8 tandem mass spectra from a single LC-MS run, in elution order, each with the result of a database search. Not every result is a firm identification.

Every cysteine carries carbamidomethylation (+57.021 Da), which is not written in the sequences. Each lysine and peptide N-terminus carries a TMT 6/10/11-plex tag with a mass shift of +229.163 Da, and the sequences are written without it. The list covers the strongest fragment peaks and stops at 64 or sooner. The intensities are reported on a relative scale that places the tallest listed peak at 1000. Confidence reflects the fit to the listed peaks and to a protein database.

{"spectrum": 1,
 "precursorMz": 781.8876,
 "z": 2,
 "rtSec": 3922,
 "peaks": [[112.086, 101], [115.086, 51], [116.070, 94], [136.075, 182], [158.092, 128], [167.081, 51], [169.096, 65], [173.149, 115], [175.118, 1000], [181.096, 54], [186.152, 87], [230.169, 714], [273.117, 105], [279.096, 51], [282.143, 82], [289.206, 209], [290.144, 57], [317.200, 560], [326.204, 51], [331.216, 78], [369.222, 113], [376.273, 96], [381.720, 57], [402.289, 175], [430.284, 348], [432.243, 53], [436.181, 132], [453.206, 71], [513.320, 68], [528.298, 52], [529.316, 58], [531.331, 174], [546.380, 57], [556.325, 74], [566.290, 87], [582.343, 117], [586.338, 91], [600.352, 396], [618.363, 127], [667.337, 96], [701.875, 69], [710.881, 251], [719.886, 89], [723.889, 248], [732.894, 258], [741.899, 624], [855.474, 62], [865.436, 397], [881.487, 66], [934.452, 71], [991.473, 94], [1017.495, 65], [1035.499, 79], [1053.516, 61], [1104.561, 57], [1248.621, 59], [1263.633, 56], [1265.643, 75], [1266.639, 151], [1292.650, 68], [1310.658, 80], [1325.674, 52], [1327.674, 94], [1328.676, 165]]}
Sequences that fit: {"SITS[+79.9663]PTTLYDR": "highly likely", "SITSPT[+79.9663]TLYDR": "less likely"}
Calculated mass: 1561.7592 Da; Cleavages seen: 9 of 10
Peak annotations (first sequence):
y1 +R	175.118
y2 +D	290.144
y3 +Y	453.206
y4 +L	566.290
y5 +T	667.337
y7 +PT	865.436
b1 +S	317.200
b2 +I	430.284
b3 +T	531.331
y1-NH3	158.092
y2-NH3	273.117
y3-NH3	436.181
y8-H3PO4	934.452
y9-H3PO4	1035.499
b3-H2O	513.320
b4-H3PO4	600.352
a1	289.206
a2	402.289
precursor-H3PO4^2+	732.894
int YD	279.096
imm(R-NH3)	112.086
imm(Y)	136.075
tag ion	230.169

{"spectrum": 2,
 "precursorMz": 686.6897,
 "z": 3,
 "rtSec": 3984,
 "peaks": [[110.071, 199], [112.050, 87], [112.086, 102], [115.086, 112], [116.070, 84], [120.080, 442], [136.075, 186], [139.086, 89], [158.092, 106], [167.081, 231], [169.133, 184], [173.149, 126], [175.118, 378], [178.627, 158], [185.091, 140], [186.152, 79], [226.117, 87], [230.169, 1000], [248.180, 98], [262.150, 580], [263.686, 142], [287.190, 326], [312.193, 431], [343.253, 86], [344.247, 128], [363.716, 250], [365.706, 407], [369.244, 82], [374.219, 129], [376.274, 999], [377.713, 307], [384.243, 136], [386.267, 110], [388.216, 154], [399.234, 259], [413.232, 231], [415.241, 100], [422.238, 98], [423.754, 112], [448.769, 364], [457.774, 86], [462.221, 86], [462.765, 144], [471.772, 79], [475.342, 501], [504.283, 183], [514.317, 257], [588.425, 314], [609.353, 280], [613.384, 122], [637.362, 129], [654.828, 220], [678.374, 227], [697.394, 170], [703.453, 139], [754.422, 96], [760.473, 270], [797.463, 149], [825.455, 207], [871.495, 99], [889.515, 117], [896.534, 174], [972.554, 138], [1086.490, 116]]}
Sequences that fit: {"RPAS[+79.9663]MAVM[+15.9949]EGDLVK": "almost certain"}
Calculated mass: 2057.0456 Da; Cleavages seen: 8 of 13; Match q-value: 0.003
Peak annotations:
y1 +K	376.274
y2 +V	475.342
y3 +L	588.425
y4 +D	703.453
y5 +G	760.473
y6 +E	889.515
b1 +R	386.267
b6^2+	462.221
y7-CH4SO	972.554
b4-H3PO4^2+	312.193
b5-H3PO4	754.422
b5-H3PO4^2+	377.713
b6-H3PO4	825.455
b6-H3PO4^2+	413.232
b7-H3PO4^2+	462.765
imm(R-NH3)	112.086
tag ion	230.169

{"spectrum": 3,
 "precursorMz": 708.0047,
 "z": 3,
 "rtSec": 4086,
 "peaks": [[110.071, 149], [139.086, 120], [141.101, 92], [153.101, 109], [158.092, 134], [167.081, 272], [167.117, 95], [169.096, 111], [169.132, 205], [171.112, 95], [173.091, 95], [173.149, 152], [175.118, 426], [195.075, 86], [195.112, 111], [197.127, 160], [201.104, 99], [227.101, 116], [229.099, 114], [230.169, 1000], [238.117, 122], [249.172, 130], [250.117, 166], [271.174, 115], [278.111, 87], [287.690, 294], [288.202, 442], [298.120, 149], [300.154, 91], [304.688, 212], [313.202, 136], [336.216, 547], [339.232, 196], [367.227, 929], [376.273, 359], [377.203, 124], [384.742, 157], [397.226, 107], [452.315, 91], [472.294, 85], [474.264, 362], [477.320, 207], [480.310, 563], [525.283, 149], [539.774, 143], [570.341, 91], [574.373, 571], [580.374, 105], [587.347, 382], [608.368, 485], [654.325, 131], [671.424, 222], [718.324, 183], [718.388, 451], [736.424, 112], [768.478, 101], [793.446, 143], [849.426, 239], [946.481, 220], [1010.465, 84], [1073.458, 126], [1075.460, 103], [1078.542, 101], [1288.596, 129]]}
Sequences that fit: {"HLQQGSES[+79.9663]PMMIGELR": "more likely than not", "HLQQGS[+79.9663]ESPMMIGELR": "less likely"}
Peak annotations (first sequence):
y1 +R	175.118
y2 +L	288.202
y4 +GE	474.264
y5 +I	587.347
y6 +M	718.388
y7 +M	849.426
y8 +P	946.481
b1 +H	367.227
b2 +L	480.310
b3 +Q	608.368
b3^2+	304.688
b4 +Q	736.424
b5 +G	793.446
b5^2+	397.226
y1-NH3	158.092
y2-NH3	271.174
y12-H3PO4	1288.596
b8-H3PO4	1078.542
b8-H3PO4^2+	539.774
a1	339.232
a2	452.315
a3	580.374
int IG	171.112
int PM-CO	201.104
int PM	229.099
int IGE	300.154
imm(H)	110.071
tag ion	230.169

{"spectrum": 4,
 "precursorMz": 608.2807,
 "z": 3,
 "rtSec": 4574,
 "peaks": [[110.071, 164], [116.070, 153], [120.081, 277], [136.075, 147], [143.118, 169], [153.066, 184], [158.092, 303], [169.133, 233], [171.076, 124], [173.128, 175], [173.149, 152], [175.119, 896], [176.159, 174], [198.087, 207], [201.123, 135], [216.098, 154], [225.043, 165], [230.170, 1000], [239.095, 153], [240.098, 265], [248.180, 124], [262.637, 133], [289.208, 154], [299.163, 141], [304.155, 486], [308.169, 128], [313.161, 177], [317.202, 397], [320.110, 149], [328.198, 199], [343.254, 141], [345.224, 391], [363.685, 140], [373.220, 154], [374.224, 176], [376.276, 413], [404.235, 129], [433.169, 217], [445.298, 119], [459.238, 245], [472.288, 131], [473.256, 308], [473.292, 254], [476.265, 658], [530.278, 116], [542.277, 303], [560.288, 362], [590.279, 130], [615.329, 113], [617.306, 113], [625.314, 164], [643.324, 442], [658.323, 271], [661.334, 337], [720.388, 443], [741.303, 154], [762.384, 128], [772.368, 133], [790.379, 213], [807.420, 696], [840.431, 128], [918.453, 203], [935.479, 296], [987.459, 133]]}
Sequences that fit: {"SSS[+79.9663]STEQSLMMGLR": "more likely than not", "SSSS[+79.9663]TEQSLMMGLR": "less likely"}
Peak annotations (first sequence):
y1 +R	175.119
y3 +GL	345.224
y4 +M	476.265
y5^2+ +M	304.155
y6 +L	720.388
y7 +S	807.420
y8 +Q	935.479
b1 +S	317.202
b2 +S	404.235
y1-NH3	158.092
y3-NH3	328.198
y4-NH3	459.238
y5-NH3	590.279
b3-H3PO4	473.256
b4-H3PO4	560.288
b5-H3PO4	661.334
b5-H2O	741.303
b6-H3PO4	790.379
a1	289.208
int SL-CO	173.128
int QS-H2O	198.087
int SL	201.123
int QS	216.098
int MMG	320.110
tag ion	230.170

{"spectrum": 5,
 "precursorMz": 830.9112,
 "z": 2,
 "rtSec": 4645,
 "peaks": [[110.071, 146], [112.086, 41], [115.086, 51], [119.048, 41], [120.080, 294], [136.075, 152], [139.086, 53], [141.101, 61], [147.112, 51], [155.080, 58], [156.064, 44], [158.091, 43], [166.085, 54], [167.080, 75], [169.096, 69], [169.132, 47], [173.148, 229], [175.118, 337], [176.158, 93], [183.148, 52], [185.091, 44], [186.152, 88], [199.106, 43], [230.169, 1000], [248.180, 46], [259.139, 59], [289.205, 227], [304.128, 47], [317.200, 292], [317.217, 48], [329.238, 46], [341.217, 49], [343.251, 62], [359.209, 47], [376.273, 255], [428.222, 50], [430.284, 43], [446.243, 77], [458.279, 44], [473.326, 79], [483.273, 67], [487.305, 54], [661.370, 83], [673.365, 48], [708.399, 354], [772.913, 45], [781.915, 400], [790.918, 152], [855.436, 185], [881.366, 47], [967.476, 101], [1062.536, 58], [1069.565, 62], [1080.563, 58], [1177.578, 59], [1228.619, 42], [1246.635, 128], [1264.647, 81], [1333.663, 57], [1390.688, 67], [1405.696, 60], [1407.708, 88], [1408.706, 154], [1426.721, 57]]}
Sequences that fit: {"SPS[+79.9663]LGSDLTFATR": "highly likely", "S[+79.9663]PSLGSDLTFATR": "less likely"}
Calculated mass: 1659.8072 Da; Cleavages seen: 5 of 12; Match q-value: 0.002
Peak annotations (first sequence):
y1 +R	175.118
y6	708.399
y9 +GSD	967.476
y10 +L	1080.563
b1 +S	317.200
y1-NH3	158.091
y2-NH3	259.139
y12-H3PO4	1246.635
b3-H3PO4	483.273
b7-H3PO4	855.436
b9-H3PO4	1069.565
a1	289.205
precursor-H3PO4^2+	781.915
imm(R-NH3)	112.086
imm(F)	120.080
tag ion	230.169

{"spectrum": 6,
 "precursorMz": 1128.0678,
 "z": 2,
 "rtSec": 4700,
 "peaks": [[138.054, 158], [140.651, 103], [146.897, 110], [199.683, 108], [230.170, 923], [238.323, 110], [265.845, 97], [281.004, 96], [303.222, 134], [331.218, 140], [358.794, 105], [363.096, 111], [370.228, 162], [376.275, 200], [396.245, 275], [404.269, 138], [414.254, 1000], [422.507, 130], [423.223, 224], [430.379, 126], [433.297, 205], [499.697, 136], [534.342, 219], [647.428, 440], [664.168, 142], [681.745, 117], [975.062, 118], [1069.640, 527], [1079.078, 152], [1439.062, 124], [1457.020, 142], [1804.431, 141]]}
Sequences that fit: {"TT[+79.9663]PTMSEEPPLDLTGK": "more likely than not", "TTPT[+79.9663]MSEEPPLDLTGK": "less likely"}
Peak annotations (first sequence):
y1 +K	376.275
y2 +G	433.297
y3 +T	534.342
y4 +L	647.428
y8	1069.640
b1 +T	331.218
b2-H3PO4	414.254
a1	303.222
precursor-H3PO4^2+	1079.078
int PPLD	423.223
tag ion	230.170

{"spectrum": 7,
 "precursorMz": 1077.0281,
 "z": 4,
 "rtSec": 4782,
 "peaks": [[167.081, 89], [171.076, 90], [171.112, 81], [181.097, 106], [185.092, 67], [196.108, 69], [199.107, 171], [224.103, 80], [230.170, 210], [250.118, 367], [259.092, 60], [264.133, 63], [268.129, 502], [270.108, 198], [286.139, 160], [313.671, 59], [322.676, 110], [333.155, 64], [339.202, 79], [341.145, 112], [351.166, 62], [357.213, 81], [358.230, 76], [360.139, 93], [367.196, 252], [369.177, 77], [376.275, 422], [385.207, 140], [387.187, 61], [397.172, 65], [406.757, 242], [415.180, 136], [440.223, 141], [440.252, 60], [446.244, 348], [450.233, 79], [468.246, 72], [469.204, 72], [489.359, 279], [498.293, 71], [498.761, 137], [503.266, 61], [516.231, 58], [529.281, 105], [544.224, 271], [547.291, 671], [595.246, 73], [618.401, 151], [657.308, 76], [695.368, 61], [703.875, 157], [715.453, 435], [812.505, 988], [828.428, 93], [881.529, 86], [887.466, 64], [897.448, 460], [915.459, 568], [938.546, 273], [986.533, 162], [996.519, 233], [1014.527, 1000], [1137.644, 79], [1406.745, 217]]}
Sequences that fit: {"TDTPPSSVPTSVISTPSTEEIQSETPGDAQGS[+79.9663]PPELK": "highly likely"}
Calculated mass: 4304.0878 Da; Cleavages seen: 10 of 36; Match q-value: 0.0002
Peak annotations:
y1 +K	376.275
y2 +L	489.359
y3 +E	618.401
y4 +P	715.453
y4^2+	358.230
y5 +P	812.505
y5^2+	406.757
b2 +TD	446.244
b3 +T	547.291
b6 +PPS	828.428
b7 +S	915.459
b8 +V	1014.527
y6-H3PO4	881.529
y7-H3PO4	938.546
y9-H3PO4	1137.644
y12-H3PO4	1406.745
y12-H3PO4^2+	703.875
b3-H2O	529.281
b7-H2O	897.448
b8-H2O	996.519
a7	887.466
a8	986.533
int PS-H2O	167.081
int TP-CO	171.112
int TP-H2O	181.097
int PS	185.092
int TP	199.107
int EE	259.092
int PTS-H2O	268.129
int PGD	270.108
int PTS	286.139
int PGDA	341.145
int TEE	360.139
int PPSS	369.177
int SVPT	385.207
int TPST	387.187
int PSTE	415.180
int PPSSV	468.246
int PGDAQ	469.204
int PTSVI	498.293
int PSTEE	544.224
int PSTEEI	657.308
tag ion	230.170

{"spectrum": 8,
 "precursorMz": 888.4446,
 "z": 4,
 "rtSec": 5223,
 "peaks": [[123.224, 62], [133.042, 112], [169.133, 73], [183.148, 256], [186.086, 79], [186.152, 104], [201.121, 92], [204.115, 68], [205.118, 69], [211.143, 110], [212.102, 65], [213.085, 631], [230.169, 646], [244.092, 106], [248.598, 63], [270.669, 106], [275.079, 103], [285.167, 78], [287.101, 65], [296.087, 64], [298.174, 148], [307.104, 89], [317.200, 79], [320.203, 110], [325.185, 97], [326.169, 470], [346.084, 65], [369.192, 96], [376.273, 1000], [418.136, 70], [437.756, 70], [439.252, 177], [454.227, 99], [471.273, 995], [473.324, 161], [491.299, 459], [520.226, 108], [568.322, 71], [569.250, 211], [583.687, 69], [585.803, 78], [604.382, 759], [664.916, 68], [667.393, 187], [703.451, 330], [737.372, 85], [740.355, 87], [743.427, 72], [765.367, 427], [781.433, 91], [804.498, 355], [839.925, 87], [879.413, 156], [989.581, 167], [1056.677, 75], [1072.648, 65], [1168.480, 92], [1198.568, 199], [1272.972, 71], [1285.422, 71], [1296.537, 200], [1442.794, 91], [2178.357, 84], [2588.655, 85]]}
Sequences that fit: {"SAT[+79.9663]PVNCEQPDILVSSTPINEGQTVLDK": "highly likely"}
Calculated mass: 3549.7679 Da; Cleavages seen: 13 of 27; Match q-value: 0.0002
Peak annotations:
y1 +K	376.273
y2 +D	491.299
y3 +L	604.382
y4 +V	703.451
y5 +T	804.498
y7 +GQ	989.581
y11	1442.794
b1 +S	317.200
b3 +AT[+79.9663]	569.250
b5 +PV	765.367
b6 +N	879.413
b8 +CE	1168.480
b9 +Q	1296.537
b3-H3PO4	471.273
b4-H3PO4	568.322
b5-H3PO4	667.393
b6-H3PO4	781.433
b9-H3PO4	1198.568
a5	737.372
int PI-CO	183.148
int GQ	186.086
int TV	201.121
int PI	211.143
int PD	213.085
int NE	244.092
int NC	275.079
int PIN	325.185
int PDI	326.169
int CEQ	418.136
int PDIL	439.252
int QPDI	454.227
imm(C(cam))	133.042
tag ion	230.169

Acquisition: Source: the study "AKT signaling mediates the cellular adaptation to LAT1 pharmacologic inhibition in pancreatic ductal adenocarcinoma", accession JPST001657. This sample is of Homo sapiens origin. The protein sample was treated with trypsin for digestion. What were the spectra measured on? Q Exactive.